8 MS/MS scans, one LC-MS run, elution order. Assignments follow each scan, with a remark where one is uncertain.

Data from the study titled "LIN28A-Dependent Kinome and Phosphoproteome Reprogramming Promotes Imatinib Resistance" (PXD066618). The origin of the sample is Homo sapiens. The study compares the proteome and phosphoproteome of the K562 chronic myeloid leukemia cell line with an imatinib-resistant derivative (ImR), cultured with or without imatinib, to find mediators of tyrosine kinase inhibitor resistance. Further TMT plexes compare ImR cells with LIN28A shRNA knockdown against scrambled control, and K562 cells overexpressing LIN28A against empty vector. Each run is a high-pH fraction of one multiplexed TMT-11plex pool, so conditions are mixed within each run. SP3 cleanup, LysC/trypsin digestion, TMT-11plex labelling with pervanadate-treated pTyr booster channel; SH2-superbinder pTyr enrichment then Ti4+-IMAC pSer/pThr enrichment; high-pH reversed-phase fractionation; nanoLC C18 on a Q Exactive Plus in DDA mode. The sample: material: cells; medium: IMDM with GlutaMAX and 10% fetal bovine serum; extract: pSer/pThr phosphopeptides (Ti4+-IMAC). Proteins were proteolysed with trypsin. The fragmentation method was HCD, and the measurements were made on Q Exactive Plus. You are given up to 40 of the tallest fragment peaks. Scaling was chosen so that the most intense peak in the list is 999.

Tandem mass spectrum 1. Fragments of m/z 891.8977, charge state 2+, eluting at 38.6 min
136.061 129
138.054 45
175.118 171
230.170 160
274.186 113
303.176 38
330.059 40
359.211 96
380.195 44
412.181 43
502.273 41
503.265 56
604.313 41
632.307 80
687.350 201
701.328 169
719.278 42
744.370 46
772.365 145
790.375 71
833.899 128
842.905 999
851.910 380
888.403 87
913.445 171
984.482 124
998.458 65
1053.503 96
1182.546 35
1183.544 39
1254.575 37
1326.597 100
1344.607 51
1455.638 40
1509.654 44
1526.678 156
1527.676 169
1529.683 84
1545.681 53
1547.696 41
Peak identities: y1 +R = 175.118, y2 +Q = 303.176, y4 +AQ = 502.273, y6 +GQ = 687.350, y8 +PE = 913.445, y9 +A = 984.482, b1 +(+229.16)-E = 359.211, b3 +GS = 503.265, b4 +E = 632.307, y10-H3PO4 = 1053.503, y11-H3PO4 = 1182.546, y13-H3PO4 = 1326.597, b5-H3PO4 = 701.328, b6-H3PO4 = 772.365, b8-H3PO4 = 998.458, b10-H3PO4 = 1183.544, b11-H3PO4 = 1254.575, a4 = 604.313, precursor-H3PO4++ = 842.905, internal-PEGQ = 412.181, whole tag = 230.170
First choice: (+229.16)-EGSES(+79.97)APEGQAQQR (confidence 0.99)
Mass error: +1.4 ppm
Share of listed intensity explained: 62%
Organism: Homo sapiens
Specificity: one end was not made by the enzyme
Order not shown by the fragments: G2-S3, P7-E8, G9-Q10, A11-Q12

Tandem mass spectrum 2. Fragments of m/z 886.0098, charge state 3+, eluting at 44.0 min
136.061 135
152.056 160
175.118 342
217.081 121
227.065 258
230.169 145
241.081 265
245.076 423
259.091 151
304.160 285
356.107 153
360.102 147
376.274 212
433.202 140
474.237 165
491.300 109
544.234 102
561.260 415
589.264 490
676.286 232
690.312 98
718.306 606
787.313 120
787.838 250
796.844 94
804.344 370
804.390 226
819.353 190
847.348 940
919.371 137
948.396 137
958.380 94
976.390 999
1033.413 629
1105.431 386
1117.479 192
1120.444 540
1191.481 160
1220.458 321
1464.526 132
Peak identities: y1 +R = 175.118, y2 +E = 304.160, y3 +E = 433.202, y4 +Q = 561.260, y5 +D = 676.286, y6 +Q = 804.344, y7 +D = 919.371, y9 +GG = 1033.413, y10 +S = 1120.444, y11 +A = 1191.481, b2 +(+229.16)-ED = 474.237, b3 +D = 589.264, b4 +E = 718.306, b5 +E = 847.348, b6 +E = 976.390, b7 +E = 1105.431, b8 +D = 1220.458, b10 +ED = 1464.526, y4-NH3 = 544.234, y6-NH3 = 787.313, b6-H2O = 958.380, a4 = 690.312, a5 = 819.353, a6 = 948.396, internal-DE-CO = 217.081, internal-DE-H2O = 227.065, internal-EE-H2O = 241.081, internal-DE = 245.076, internal-EE = 259.091, internal-DDE = 360.102, whole tag = 230.169
First choice: (+229.16)-EDDEEEEDEDASGGDQDQEER as its M+1 isotope (confidence 0.99)
Share of listed intensity explained: 86%
Organism: Homo sapiens
Order not shown by the fragments: E1-D2, E9-D10

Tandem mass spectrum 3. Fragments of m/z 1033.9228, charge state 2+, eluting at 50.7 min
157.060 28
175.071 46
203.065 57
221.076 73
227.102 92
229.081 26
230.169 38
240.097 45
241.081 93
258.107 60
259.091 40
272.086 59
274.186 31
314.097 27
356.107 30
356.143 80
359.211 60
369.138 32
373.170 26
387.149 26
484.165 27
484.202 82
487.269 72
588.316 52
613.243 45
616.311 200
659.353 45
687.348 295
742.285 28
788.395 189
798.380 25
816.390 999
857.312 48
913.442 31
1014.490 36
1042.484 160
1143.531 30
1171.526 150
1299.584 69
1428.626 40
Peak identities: y2 +SD = 221.076, b1 +(+229.16)-E = 359.211, b2 +Q = 487.269, b3 +E = 616.311, b4 +A = 687.348, b5 +E = 816.390, b6 +P = 913.442, b7 +E = 1042.484, b8 +E = 1171.526, b9 +Q = 1299.584, b10 +E = 1428.626, y2-H2O = 203.065, b5-H2O = 798.380, a3 = 588.316, a4 = 659.353, a5 = 788.395, a7 = 1014.490, a8 = 1143.531, internal-SS-H2O = 157.060, internal-SS = 175.071, internal-EP = 227.102, internal-QE-H2O = 240.097, internal-EE-H2O = 241.081, internal-QE = 258.107, internal-EE = 259.091, internal-EPE = 356.143, internal-EEQ-H2O = 369.138, internal-EEQ = 387.149, internal-PEEQ = 484.202, internal-PEEQE = 613.243, internal-PEEQEE = 742.285, whole tag = 230.169
First choice: (+229.16)-EQEAEPEEQEEDSSSD (confidence 0.99)
Mass error: +1.2 ppm
Share of listed intensity explained: 92%
Organism: Homo sapiens
Specificity: one end was not made by the enzyme
Order not shown by the fragments: E11-S14, S15-D16

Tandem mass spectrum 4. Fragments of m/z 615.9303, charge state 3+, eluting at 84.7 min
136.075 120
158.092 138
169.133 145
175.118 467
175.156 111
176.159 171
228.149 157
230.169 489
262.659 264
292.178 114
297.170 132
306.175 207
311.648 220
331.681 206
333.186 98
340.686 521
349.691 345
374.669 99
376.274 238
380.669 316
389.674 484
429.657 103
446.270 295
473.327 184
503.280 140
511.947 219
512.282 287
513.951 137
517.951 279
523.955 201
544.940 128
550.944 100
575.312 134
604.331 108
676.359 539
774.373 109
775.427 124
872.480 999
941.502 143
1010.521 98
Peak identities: y1 +R = 175.118, y3 +AS = 333.186, y4 +L = 446.270, y5 +E = 575.312, y6 +T = 676.359, y7 +V = 775.427, y8 +P = 872.480, y1-NH3 = 158.092, y9-H3PO4 = 941.502, b2-H3PO4++ = 228.149, b3-H3PO4++ = 311.648, whole tag = 230.169
First choice: (+229.16)-S(+79.97)RS(+79.97)SS(+79.97)PVTELASR (confidence 0.80) or (+229.16)-S(+79.97)RSS(+79.97)S(+79.97)PVTELASR (confidence 0.15)
Organism: Homo sapiens

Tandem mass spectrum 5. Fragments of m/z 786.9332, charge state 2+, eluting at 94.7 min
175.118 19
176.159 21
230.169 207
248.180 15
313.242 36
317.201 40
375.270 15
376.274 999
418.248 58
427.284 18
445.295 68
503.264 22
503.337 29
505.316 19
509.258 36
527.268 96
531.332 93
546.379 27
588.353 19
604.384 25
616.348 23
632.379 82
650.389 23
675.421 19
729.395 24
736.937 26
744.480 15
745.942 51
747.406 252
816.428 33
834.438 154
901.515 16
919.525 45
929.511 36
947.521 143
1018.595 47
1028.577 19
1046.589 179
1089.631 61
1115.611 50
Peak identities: y1 +K(+229.16) = 376.274, y2 +C(+47.98) = 527.268, b1 +(+229.16)-S = 317.201, b2 +T = 418.248, b3 +L = 531.332, b4 +T = 632.379, b5 +D = 747.406, b6 +S = 834.438, b7 +L = 947.521, b8 +V = 1046.589, y2-H2O = 509.258, b5-H2O = 729.395, b6-H2O = 816.428, b7-H2O = 929.511, b8-H2O = 1028.577, a3 = 503.337, a4 = 604.384, a7 = 919.525, a8 = 1018.595, whole tag = 230.169
First choice: (+229.16)-STLTDSLVC(+47.98)K(+229.16) (confidence 0.90)
Mass error: +2.3 ppm
Share of listed intensity explained: 82%
Organism: Homo sapiens
Order not shown by the fragments: none

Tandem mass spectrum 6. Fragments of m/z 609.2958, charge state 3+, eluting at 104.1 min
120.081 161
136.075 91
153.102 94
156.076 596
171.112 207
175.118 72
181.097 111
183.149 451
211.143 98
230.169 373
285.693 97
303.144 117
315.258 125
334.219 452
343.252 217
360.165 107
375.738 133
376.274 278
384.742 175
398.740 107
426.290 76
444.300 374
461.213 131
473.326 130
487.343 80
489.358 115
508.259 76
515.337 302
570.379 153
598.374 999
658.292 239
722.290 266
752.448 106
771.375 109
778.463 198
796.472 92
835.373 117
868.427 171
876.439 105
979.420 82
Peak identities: y1 +H = 156.076, y2 +F = 303.144, y3 +G = 360.165, y4 +T = 461.213, y7 +GGM(+15.99) = 722.290, y8 +L = 835.373, b1 +(+229.16)-L = 343.252, b2 +T = 444.300, b3 +A = 515.337, y7-CH4SO = 658.292, y8-CH4SO = 771.375, y9-CH4SO = 868.427, b2-H2O = 426.290, b4-H3PO4 = 598.374, b6-H3PO4 = 796.472, b6-H2O = 876.439, a1 = 315.258, a3 = 487.343, internal-LG = 171.112, internal-PL-CO = 183.149, internal-PL = 211.143, Imm-F = 120.081, whole tag = 230.169
First choice: (+229.16)-LTAT(+79.97)PTPLGGM(+15.99)TGFH (confidence 0.95)
Mass error: -1.6 ppm
Share of listed intensity explained: 69%
Organism: Homo sapiens
Specificity: one end was not made by the enzyme
Order not shown by the fragments: T4-P7, G9-M11

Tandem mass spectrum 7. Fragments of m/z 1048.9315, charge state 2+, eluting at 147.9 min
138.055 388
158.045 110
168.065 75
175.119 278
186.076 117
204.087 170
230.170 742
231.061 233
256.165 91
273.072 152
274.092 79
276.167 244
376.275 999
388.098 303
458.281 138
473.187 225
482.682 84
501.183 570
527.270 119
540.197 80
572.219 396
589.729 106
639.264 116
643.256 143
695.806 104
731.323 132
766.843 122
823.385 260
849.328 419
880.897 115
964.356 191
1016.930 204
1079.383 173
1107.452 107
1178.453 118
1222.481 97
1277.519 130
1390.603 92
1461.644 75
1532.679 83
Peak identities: y1 +R = 175.119, y2 +T = 276.167, b2 +(+229.16)-LD = 458.281, whole tag = 230.170
First choice: (+229.16)-LDVGNFS(+79.97)WGSEC(+57.02)C(+57.02)TR (confidence 0.15) or (+229.16)-LDVGNFSWGS(+79.97)EC(+57.02)C(+57.02)TR (confidence 0.10)

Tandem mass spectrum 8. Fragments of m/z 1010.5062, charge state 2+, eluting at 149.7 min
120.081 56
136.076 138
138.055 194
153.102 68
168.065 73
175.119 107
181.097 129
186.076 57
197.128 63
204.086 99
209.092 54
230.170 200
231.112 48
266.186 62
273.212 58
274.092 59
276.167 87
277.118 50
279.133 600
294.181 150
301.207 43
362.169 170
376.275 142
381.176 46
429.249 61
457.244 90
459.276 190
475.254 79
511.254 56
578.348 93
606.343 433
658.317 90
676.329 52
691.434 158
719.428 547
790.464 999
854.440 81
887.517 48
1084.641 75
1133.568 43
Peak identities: y2 +PY = 279.133, b1 +(+229.16)-A = 301.207, b3 +GT = 459.276, b4 +F = 606.343, b5 +I = 719.428, b6 +A = 790.464, b7 +P = 887.517, y3-H3PO4 = 362.169, y4-H3PO4 = 475.254, y6-H3PO4 = 676.329, a1 = 273.212, a4 = 578.348, a5 = 691.434, internal-PV = 197.128, internal-PPV = 294.181, internal-FIAP = 429.249, internal-PPVY = 457.244, internal-PPVYSN = 658.317, Imm-F = 120.081, Imm-Y = 136.076, whole tag = 230.170
First choice: (+229.16)-AGTFIAPPVYSNIT(+79.97)PY (confidence 0.90)
Mass error: +1.0 ppm
Share of listed intensity explained: 74%
Organism: Homo sapiens
Specificity: one end was not made by the enzyme
Order not shown by the fragments: G2-T3, P8-T14, P15-Y16